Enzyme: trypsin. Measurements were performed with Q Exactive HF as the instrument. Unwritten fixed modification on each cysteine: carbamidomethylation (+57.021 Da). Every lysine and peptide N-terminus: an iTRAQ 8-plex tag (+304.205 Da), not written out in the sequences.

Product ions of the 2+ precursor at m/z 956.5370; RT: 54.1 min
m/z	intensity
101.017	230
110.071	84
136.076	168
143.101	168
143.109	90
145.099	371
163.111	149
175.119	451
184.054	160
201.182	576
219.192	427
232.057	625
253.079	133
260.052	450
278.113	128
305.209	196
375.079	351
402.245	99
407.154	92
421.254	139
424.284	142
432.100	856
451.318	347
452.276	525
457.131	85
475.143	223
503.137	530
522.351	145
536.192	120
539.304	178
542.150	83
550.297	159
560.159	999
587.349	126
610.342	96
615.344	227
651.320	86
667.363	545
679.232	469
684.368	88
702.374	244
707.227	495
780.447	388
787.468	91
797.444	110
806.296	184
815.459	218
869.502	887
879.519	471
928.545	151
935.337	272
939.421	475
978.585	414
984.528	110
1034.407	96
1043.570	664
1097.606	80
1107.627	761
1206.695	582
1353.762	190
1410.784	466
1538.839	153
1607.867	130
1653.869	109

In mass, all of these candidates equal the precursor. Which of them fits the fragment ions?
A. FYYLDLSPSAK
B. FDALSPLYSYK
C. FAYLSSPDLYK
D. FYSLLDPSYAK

Answer: D
Count of matched b and y ions: 4 for A, 2 for B, 2 for C and 11 for D.

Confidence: 99%
Peak labels: 451.32 is y(1); 522.35 is y(2); 869.50 is y(5); 984.53 is y(6); 1097.61 is y(7); 452.28 is b(1); 615.34 is b(2); 702.37 is b(3); 815.46 is b(4); 928.55 is b(5); 1043.57 is b(6); 684.37 is b(3)-H2O; 797.44 is b(4)-H2O; 424.28 is a(1); 587.35 is a(2); 787.47 is a(4); 136.08 is imm. Y; 305.21 is cleaved tag